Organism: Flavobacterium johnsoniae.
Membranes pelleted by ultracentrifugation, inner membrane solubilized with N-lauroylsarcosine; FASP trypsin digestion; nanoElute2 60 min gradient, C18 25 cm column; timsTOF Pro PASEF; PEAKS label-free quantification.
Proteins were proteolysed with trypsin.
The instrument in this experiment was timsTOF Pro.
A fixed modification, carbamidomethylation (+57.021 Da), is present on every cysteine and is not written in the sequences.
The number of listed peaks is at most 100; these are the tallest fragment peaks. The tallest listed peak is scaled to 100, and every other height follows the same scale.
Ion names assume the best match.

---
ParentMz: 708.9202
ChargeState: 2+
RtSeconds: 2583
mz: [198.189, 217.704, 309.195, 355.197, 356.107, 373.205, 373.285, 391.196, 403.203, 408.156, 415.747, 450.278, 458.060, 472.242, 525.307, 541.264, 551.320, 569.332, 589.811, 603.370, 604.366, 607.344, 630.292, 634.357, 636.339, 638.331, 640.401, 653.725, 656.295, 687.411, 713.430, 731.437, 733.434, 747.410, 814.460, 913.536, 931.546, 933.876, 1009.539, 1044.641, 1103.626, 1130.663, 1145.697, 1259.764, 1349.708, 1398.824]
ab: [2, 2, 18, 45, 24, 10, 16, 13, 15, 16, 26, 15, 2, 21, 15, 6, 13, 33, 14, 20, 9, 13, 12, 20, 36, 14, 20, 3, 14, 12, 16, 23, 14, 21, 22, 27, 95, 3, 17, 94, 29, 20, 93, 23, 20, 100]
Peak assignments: 355.197 b(4)-H2O+, 373.205 b(4)+, 373.285 y(3)+, 415.747 y(7)++, 472.242 internal QETL, 569.332 b(6)-H2O+, 603.370 y(5)+, 713.430 y(6)-H2O+, 731.437 y(6)+, 814.460 b(8)+, 913.536 y(8)-H2O+, 931.546 y(8)+, 1044.641 y(9)+, 1145.697 y(10)+
ID: GTLTLTVQETLIK
Conf.: 0.99
PTMs: none; Calculated mass: 1415.8235 Da; Explained intensity: 49%; Cleavages seen: 7 of 12; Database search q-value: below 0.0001; Protein: Lipoprotein (SAMN05444388_103246, A0A1M5KWX8); Protein's organism: Flavobacterium johnsoniae; Observed mass: 1415.826 Da